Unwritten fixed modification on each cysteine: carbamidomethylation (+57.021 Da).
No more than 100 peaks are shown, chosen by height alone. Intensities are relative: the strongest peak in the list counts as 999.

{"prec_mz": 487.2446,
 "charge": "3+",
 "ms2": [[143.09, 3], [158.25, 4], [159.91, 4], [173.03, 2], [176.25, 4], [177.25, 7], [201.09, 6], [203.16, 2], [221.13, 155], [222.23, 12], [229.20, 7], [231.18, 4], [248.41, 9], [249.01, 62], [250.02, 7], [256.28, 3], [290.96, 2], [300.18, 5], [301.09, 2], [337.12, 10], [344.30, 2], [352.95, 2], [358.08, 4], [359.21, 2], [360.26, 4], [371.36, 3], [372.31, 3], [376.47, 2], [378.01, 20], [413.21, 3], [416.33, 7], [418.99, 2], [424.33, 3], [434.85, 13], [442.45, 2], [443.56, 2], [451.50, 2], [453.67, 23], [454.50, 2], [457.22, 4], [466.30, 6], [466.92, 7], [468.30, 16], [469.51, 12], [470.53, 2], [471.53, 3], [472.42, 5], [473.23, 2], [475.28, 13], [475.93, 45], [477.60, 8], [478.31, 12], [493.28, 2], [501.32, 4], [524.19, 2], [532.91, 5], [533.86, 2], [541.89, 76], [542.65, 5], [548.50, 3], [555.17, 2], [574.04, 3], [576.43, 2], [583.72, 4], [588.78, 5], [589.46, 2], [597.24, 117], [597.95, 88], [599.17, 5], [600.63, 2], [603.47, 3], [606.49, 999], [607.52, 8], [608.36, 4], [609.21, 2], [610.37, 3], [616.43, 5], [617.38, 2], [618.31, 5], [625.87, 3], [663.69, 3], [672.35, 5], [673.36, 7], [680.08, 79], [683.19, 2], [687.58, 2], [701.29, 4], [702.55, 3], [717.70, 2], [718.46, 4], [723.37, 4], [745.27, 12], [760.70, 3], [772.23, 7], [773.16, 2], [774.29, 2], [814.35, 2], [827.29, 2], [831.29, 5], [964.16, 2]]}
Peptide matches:
* TFEDVNHQLQTK - fairly confident
Elemental formula: C63H98N18O22 | Monoisotopic mass: 1458.7103 Da | Precursor error: +1.1 ppm | Share of listed intensity explained: 77% | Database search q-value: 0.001
Explained peaks:
| m/z | ion |
|---|---|
| 221.13 | a2 |
| 249.01 | b2 |
| 453.67 | y11³⁺ |
| 541.89 | y9²⁺ |
| 597.24 | y10-H2O²⁺ |
| 597.95 | b10-H2O²⁺ or y10-NH3²⁺ |
| 606.49 | y10²⁺ |
| 680.08 | y11²⁺ |

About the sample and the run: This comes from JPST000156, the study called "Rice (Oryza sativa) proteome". Sample origin: Oryza sativa. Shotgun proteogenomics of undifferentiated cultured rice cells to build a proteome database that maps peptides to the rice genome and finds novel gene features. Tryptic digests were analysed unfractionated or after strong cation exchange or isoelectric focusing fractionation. Recorded for this sample: material: undifferentiated cultured cells; extract: tryptic digest; fraction: SCX fraction 2. Proteins were cut into peptides with trypsin. The experiment used LTQ Orbitrap as its mass spectrometer. Low-resolution MS/MS; allow 0.5 m/z on fragment masses.